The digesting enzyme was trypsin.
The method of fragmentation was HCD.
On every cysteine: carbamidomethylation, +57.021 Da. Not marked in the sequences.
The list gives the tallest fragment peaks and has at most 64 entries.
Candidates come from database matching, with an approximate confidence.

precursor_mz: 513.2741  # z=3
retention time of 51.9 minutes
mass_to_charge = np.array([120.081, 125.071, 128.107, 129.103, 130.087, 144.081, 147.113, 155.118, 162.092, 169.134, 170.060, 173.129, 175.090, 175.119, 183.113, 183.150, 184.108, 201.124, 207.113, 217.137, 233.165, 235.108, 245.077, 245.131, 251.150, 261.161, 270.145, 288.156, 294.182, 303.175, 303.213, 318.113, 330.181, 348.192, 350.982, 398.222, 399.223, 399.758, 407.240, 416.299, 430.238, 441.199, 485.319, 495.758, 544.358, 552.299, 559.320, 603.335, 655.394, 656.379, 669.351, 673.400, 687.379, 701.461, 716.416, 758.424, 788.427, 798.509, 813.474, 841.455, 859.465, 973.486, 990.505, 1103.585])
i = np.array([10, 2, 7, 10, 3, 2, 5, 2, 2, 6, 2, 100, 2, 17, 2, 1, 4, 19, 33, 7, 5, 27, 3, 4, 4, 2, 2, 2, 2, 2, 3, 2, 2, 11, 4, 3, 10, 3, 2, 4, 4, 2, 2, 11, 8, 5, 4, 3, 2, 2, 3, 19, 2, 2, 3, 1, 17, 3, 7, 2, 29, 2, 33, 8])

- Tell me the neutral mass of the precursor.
  1536.800 Da. Working: subtract the proton mass 1.00728 from the m/z, then multiply by 3.

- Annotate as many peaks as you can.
  120.081 [imm F], 173.129 [a2], 175.119 [y1], 183.113 [b2-18], 201.124 [b2], 207.113 [int SF-28], 217.137 [int IM-28], 233.165 [int FI-28], 235.108 [int SF], 245.077 [int DE], 245.131 [int IM], 261.161 [int FI], 270.145 [b3-18], 288.156 [b3], 303.213 [y2], 318.113 [int MAD], 330.181 [int SFI-18], 348.192 [int SFI], 416.299 [y3], 430.238 [y7(2+)], 495.758 [y8(2+)], 544.358 [y4], 552.299 [y9(2+)], 655.394 [y5-18], 656.379 [y5-17], 669.351 [y11(2+)], 673.400 [y5], 788.427 [y6], 841.455 [y7-18], 859.465 [y7], 973.486 [y8-17], 990.505 [y8], 1103.585 [y9]

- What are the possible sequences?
  TVSFIMADEQLKR
Probability: 0.99
Alternatives: none found

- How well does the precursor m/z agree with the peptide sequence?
  The theoretical value, m/z 513.2729, yields a relative error of +2.2 ppm.

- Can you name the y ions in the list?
  y1, y2, y3, y4, y5, y6, y7, y8, y9 and y11.